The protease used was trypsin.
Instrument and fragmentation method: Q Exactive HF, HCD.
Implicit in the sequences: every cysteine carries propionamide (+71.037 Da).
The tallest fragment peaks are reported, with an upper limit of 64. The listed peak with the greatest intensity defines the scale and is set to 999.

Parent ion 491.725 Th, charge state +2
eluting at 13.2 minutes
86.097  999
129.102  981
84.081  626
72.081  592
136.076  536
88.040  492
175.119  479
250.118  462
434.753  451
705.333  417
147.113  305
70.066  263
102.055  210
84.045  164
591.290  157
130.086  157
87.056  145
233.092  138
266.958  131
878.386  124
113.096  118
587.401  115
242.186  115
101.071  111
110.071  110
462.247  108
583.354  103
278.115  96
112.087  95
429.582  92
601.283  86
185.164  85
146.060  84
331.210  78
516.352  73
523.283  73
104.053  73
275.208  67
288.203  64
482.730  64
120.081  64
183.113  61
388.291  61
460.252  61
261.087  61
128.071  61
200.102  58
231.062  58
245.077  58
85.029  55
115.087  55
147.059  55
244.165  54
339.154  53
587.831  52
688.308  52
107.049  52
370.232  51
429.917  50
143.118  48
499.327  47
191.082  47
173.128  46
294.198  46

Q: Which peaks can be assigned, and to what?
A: 84.045: imm. E-H2O | 86.097: imm. L/I | 87.056: a1 | 102.055: imm. E | 112.087: imm. R-NH3 | 136.076: imm. Y | 175.119: y1 | 250.118: a2 | 261.087: b2-NH3 | 278.115: b2 | 288.203: y2 | 462.247: y3 | 591.290: y4 | 688.308: y5-NH3 | 705.333: y5

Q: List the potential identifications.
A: NYNECIR [0.99]

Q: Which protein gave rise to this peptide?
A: Ubiquitin-conjugating enzyme E2 Z (UBE2Z, Q9H832), residues 239 to 245.

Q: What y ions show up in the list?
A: y1, y2, y3, y4 and y5.

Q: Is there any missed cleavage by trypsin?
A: Missed sites: 0.

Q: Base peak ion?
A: The peak at m/z 86.097 comes from imm. L/I, that is, the immonium ion of leucine or isoleucine.